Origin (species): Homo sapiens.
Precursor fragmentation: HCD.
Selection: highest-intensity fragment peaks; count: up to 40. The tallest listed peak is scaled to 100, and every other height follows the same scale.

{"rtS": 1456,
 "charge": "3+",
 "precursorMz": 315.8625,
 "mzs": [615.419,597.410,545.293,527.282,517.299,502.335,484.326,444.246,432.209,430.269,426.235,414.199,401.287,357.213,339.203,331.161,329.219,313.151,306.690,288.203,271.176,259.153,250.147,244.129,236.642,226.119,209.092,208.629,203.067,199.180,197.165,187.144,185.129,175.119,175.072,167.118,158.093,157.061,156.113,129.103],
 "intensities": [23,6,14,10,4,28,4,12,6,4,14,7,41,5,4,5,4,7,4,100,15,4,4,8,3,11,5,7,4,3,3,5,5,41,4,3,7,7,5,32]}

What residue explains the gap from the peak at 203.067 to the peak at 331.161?
Taking the difference yields 128.094, in agreement with lysine (K), residue mass 128.095.

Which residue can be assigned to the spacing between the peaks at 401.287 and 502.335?
The gap amounts to 101.048; the matching residue is threonine (T) at residue mass 101.048.

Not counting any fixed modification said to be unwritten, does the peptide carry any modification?
No, none to report.

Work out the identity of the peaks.
* 288.203 = y2
* 175.119 = y1
* 401.287 = y3
* 502.335 = y4
* 615.419 = y5
* 271.176 = y2-NH3
* 426.235 = b4-H2O
* 545.293 = b5
* 444.246 = b4
* 527.282 = b5-H2O
* 244.129 = internal DK
* 313.151 = b3-H2O
* 158.093 = y1-NH3
* 597.410 = y5-H2O
* 331.161 = b3
* 357.213 = internal DKL
* 484.326 = y4-H2O
* 175.072 = a2
* 203.067 = b2
* 517.299 = a5

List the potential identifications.
SDKLTILR - near certain, 99%

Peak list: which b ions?
b2, b3, b4 and b5.

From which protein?
Ficolin-1 (FCN1, O00602), residues 44 to 51 (not unique: other genes encoding it, 1).